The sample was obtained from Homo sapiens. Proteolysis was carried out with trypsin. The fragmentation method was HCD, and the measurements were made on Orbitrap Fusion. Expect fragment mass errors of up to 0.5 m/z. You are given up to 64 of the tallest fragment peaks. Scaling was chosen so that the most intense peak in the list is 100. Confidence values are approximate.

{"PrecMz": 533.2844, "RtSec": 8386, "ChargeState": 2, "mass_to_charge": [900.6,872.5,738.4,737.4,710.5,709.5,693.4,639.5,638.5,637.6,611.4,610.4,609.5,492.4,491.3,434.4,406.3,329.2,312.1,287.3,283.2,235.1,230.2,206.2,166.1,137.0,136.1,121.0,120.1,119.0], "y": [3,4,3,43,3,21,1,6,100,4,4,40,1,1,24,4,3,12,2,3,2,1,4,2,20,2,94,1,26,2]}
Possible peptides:
  (+229.16)-GFGFVYF: 99%
Formula: C53[13C]4H73N8[15N]O11 | Theoretical neutral mass: 1064.5534 Da | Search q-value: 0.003 | Measured neutral mass: 1064.554 Da | Cleavage: one end was not made by the enzyme | Residues whose order the peaks leave open: none
Peak labels:
mz,ion
166.1,y1 +F
329.2,y2 +Y
287.3,b1 +(+229.16)-G
434.4,b2 +F
491.3,b3 +G
638.5,b4 +F
737.4,b5 +V
900.6,b6 +Y
406.3,a2
610.4,a4
709.5,a5
872.5,a6
120.1,imm F
136.1,imm Y
492.4,b3 M+1
639.5,b4 M+1
738.4,b5 M+1